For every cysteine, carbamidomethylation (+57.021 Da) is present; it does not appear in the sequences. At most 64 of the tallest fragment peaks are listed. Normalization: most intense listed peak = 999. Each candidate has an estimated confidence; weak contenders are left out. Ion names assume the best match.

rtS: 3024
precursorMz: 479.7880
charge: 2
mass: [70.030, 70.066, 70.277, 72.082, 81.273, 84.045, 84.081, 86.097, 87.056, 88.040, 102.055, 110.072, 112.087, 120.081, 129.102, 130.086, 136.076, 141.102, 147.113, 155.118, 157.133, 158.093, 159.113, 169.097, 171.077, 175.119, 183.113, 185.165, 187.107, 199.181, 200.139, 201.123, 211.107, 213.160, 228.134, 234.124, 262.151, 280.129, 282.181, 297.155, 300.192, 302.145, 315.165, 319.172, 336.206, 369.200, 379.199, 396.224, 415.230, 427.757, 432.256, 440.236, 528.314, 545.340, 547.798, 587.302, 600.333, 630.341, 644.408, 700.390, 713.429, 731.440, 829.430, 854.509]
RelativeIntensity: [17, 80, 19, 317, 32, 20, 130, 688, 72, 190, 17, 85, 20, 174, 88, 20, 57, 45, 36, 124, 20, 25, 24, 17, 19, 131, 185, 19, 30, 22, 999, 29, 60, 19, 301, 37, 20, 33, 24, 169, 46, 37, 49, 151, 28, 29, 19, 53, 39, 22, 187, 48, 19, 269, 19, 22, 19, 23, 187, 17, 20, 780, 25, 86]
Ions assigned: 72.08 = immonium V, 86.10 = immonium L/I, 87.06 = a1, 112.09 = immonium R-NH3, 158.09 = y1-NH3, 159.11 = int(SV-CO), 169.10 = int(SV-H2O), 175.12 = y1, 183.11 = int(LS-H2O), 185.17 = int(VL-CO), 187.11 = int(SV), 200.14 = a2, 201.12 = int(LS), 211.11 = b2-NH3, 213.16 = int(VL), 228.13 = b2, 262.15 = y2, 282.18 = int(LSV-H2O), 297.16 = b3-H2O, 300.19 = int(LSV), 302.15 = y3-NH3, 315.17 = b3, 319.17 = y3, 396.22 = b4-H2O, 415.23 = y4-NH3, 432.26 = y4, 528.31 = y5-NH3, 545.34 = y5, 644.41 = y6, 713.43 = y7-H2O, 731.44 = y7
Candidate peptides:
1. NLSVLLGSR (0.99)
Mods: none | Formula: C41H75N13O13 | Theoretical neutral mass: 957.5607 Da | Error: +0.7 ppm | Matched intensity: 75%

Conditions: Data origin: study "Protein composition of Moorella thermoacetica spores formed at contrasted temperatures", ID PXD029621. Taxonomy: Moorella thermoacetica ATCC 39073. Sample conditions: strain: ATCC 39073; material: spores; treatment: sporulation at 55 °C; medium: meat liver agar; extract: total spore protein extract. Digestion: trypsin. Tandem mass spectra were obtained on Exactive Plus by means of HCD fragmentation.